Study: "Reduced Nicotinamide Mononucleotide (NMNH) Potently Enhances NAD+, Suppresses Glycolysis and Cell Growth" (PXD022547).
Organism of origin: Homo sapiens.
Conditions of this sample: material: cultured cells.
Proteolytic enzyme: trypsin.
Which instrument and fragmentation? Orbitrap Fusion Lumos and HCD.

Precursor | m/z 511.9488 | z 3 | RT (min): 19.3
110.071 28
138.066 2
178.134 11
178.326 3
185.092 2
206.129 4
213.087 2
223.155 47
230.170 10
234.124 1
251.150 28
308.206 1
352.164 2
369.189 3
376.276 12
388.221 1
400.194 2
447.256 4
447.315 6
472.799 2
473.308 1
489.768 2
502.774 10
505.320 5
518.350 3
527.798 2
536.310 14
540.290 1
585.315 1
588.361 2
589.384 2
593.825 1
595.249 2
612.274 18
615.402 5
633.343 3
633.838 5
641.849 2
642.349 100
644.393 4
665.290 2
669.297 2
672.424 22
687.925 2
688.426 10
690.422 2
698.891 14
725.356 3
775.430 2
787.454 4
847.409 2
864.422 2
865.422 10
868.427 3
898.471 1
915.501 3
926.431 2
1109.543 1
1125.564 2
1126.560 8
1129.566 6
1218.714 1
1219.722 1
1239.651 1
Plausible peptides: {"HLPDRQDGPAAK(tmt)": "99%"}
Modifications: a TMT 6/10/11-plex tag on K12
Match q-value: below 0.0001
Source protein: G-patch domain and KOW motifs-containing protein (GPKOW, Q92917)
Protein positions: 335-346
Protein's organism: Homo sapiens
Matched peaks:
110.07 → H immonium
185.09 → int. PD-CO
213.09 → int. PD
223.16 → a2
230.17 → intact tag
251.15 → b2
308.21 → y4++
369.19 → int. PDR
376.28 → y1
400.19 → int. DRQ
447.32 → y2
518.35 → y3
527.80 → y8-NH3++
536.31 → y8++
585.32 → y9-NH3++
593.83 → y9++
612.27 → int. PDRQD
615.40 → y4
633.34 → y10-H2O++
633.84 → y10-NH3++
642.35 → y10++
669.30 → int. PDRQDG
672.42 → y5
698.89 → y11++
787.45 → y6